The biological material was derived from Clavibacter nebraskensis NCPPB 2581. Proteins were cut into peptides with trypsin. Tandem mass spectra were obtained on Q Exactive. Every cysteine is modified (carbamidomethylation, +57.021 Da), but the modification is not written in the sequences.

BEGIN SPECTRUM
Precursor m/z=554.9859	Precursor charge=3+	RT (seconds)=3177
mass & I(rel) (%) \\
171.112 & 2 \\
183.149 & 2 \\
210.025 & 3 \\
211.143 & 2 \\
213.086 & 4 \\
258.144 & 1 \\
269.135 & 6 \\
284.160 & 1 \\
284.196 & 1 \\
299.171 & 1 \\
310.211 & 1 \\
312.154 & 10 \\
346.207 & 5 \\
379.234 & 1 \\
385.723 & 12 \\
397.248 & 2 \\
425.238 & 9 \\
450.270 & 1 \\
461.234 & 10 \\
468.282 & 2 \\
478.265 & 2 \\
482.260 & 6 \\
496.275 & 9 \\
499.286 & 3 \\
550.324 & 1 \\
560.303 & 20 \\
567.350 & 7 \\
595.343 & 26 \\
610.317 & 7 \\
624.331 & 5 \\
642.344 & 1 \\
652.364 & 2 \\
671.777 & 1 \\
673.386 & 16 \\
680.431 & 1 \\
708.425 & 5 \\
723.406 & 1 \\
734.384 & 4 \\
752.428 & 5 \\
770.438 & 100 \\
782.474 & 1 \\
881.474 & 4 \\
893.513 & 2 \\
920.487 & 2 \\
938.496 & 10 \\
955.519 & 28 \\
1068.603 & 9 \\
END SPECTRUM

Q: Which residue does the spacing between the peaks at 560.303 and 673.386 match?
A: Gap of 113.083 observed, consistent with residue mass 113.084 for leucine or isoleucine (L/I).

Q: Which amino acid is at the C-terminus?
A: K (lysine).

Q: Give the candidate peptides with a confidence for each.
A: VALPDVLGQPLVDAQK
Confidence: 99%

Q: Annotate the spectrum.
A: 171.112 b2 | 183.149 internal LP-28 | 211.143 internal LP | 213.086 internal PD | 258.144 y2-17 | 284.196 b3 | 299.171 internal LGQ | 310.211 internal PLV | 312.154 internal PDV | 346.207 y3 | 385.723 y7^2+ | 425.238 internal LPDV | 461.234 y4 | 468.282 a5 | 478.265 y9^2+ | 482.260 internal PDVLG | 496.275 b5 | 560.303 y5 | 567.350 a6 | 595.343 b6 | 610.317 internal PDVLGQ | 624.331 internal PLVDAQ | 673.386 y6 | 680.431 a7 | 708.425 b7 | 752.428 y7-18 | 770.438 y7 | 881.474 y8-17 | 893.513 b9 | 938.496 y9-17 | 955.519 y9 | 1068.603 y10